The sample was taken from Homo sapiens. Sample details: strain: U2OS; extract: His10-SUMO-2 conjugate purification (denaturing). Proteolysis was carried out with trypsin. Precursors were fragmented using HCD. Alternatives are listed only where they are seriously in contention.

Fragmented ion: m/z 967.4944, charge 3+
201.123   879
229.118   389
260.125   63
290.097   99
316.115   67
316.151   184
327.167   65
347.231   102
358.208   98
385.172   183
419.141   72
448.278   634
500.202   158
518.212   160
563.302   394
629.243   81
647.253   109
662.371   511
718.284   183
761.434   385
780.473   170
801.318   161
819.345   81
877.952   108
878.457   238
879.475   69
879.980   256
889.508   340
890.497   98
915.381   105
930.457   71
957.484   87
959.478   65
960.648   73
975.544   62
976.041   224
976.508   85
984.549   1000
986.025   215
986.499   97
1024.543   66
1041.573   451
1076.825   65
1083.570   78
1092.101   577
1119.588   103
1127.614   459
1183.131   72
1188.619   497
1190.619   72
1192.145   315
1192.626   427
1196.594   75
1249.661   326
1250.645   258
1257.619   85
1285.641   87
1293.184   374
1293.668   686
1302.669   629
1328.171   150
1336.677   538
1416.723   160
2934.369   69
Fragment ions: y(3) +SLK (347.231), y(4) +T (448.278), y(5) +D (563.302), y(6) +V (662.371), y(7) +V (761.434), y(8) +Q (889.508), y(11) +GNQ (1188.619), y(12) +N (1302.669), y(16)++ (879.475), y(18)++ +PI (984.549), y(19)++ +N (1041.573), y(20)++ +T (1092.101), y(21)++ +A (1127.614), y(22)++ +E (1192.145), y(23)++ +D (1249.661), y(24)++ +S (1293.184), y(25)++ +S (1336.677), b(2) +N[Deamidated]L (229.118), b(3) +S (316.151), b(5) +SD (518.212), b(6) +E (647.253), b(7) +A (718.284), b(8) +T (819.345), y(12)-NH3 (1285.641), y(18)-H2O++ (975.544), y(18)-NH3++ (976.041), y(20)-NH3++ (1083.570), y(22)-H2O++ (1183.131), y(25)-NH3++ (1328.171), b(4)-H2O (385.172), b(5)-H2O (500.202), b(6)-H2O (629.243), b(8)-H2O (801.318), b(9)-H2O (915.381), a(2) (201.123), int SSD (290.097), int DEA (316.115), int SSDE (419.141)
Best hit: N[Deamidated]LSSDEATNPISRVLNGNQQVVDTSLK (confidence 99%)
PTMs: deamidation on N1 | Formula: C120H202N36O47 | Calculated monoisotopic mass: 2899.4523 Da | Precursor mass error: +3.1 ppm | Share of listed intensity explained: 74% | Neutral mass: 2899.461 Da